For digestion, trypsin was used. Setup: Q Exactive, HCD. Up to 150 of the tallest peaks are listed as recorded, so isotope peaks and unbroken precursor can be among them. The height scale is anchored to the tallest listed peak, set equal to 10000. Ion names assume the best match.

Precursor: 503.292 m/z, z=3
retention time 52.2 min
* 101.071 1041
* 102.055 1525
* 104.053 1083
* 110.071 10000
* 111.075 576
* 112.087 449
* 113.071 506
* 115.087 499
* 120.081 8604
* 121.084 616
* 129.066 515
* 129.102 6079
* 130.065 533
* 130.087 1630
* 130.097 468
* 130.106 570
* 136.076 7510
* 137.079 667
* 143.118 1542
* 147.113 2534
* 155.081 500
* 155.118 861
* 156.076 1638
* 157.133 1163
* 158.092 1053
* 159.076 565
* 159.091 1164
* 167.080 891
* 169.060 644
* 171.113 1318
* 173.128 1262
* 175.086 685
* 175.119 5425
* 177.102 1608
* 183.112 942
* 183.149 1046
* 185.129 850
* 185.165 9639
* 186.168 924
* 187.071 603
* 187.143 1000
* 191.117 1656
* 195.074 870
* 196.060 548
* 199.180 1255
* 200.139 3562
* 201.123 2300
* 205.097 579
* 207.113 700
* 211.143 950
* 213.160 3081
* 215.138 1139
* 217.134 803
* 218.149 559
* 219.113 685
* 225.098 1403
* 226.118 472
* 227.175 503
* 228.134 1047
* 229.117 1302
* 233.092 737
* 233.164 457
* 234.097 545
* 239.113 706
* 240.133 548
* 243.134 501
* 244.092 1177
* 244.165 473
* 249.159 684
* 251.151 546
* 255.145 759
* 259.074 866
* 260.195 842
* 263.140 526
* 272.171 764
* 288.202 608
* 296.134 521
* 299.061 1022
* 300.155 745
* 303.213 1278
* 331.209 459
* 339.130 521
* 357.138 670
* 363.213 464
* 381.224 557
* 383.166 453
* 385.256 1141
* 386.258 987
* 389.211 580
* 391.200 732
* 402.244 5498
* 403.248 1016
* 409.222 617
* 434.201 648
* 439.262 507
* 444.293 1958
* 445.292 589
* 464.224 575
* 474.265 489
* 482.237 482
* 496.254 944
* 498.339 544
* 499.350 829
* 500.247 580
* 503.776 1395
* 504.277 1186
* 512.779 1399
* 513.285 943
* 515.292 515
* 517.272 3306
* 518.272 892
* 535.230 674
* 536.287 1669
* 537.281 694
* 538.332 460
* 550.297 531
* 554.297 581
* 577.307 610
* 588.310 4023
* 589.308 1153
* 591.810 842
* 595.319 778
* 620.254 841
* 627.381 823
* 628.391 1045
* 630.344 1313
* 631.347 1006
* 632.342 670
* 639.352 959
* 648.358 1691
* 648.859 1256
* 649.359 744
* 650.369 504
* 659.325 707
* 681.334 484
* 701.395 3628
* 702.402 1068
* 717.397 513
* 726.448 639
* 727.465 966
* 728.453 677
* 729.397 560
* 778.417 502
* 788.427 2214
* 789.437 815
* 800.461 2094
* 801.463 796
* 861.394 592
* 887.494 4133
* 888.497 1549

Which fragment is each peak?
{"110.07": "H immonium", "185.17": "a2", "402.24": "y4", "175.12": "y1", "887.49": "y9", "588.31": "y6", "701.40": "y7", "517.27": "y5", "213.16": "b2", "800.46": "y8", "648.36": "y13²⁺", "888.50": "y9+i", "512.78": "y10²⁺", "648.86": "y13²⁺+i", "244.09": "internal AN[Deamidated]G", "589.31": "y6+i", "702.40": "y7+i", "158.09": "y1-NH3", "228.13": "internal GGL", "403.25": "y4+i", "639.35": "y13-H2O²⁺", "513.29": "y10²⁺+i", "186.17": "a2+i", "518.27": "y5+i", "591.81": "y12²⁺", "801.46": "y8+i", "300.16": "internal LAN[Deamidated]", "649.36": "y13²⁺+2i", "409.22": "internal IGTH", "288.20": "y2", "554.30": "y11-H2O²⁺", "500.25": "y5-NH3", "111.08": "H immonium+i", "296.13": "internal GTH", "383.17": "internal GTHS", "112.09": "R-NH3 immonium"}

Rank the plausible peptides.
VIIGTHSVLAN[Deamidated]GGLR (0.99)

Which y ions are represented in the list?
y1, y2, y4, y5, y6, y7, y8, y9, y10, y12 and y13.

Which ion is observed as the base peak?
That peak, m/z 110.071, is H immonium: the immonium ion of histidine.

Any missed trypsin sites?
Missed sites: 0.

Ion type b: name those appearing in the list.
b2.